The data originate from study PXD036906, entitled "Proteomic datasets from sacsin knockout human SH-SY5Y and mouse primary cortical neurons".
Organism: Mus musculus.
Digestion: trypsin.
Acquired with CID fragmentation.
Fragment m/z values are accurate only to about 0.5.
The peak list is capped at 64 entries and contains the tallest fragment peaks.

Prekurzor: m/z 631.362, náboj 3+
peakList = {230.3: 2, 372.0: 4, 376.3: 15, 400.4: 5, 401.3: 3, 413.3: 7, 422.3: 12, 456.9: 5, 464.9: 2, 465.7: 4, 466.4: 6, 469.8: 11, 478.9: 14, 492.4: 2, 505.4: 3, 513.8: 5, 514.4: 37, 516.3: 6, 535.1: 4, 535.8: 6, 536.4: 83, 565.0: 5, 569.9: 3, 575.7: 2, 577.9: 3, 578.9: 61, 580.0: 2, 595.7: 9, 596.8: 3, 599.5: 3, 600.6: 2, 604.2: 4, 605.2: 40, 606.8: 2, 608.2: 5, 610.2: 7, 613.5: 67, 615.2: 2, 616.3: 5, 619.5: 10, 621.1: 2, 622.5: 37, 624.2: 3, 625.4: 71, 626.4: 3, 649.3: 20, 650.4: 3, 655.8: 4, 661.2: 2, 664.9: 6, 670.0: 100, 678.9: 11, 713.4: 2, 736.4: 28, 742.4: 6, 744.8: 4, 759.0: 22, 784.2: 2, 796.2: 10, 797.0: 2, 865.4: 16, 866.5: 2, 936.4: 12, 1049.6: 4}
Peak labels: 376.3 [y1 +K[+229.1629]], 536.4 [y2 +C[+57.0215]], 649.3 [y3 +I], 736.4 [y4 +S], 865.4 [y5 +E], 936.4 [y6 +A], 1049.6 [y7 +L], 575.7 [y8 2+ +T], 492.4 [b2 +[+229.1629]-VY], 605.2 [b3 +L], 742.4 [b4 +H], 422.3 [b5 2+ +T], 478.9 [b6 2+ +L], 514.4 [b7 2+ +A], 578.9 [b8 2+ +E], 622.5 [b9 2+ +S], 678.9 [b10 2+ +I], 759.0 [b11 2+ +C[+57.0215]], 469.8 [b6-H2O 2+], 613.5 [b9-H2O 2+], 670.0 [b10-H2O 2+], 625.4 [prec-H2O 3+], 650.4 [y3 isotope], 866.5 [y5 isotope]
Top hit: [+229.1629]-VYLHTLAESIC[+57.0215]K[+229.1629]
Estimated confidence: 0.99
Modifications: a TMT 6/10/11-plex tag on the N-terminus, carbamidomethylation on C11 and a TMT 6/10/11-plex tag on K12
Formula: C80[13C]8H144N18[15N]2O23S
Calculated monoisotopic mass: 1891.0643 Da
Intensity explained: 80%
Cleavages seen: 10 of 11
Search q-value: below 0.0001
Taxon: Mus musculus
Measured neutral mass: 1891.064 Da
Residues whose order the peaks leave open: V1-Y2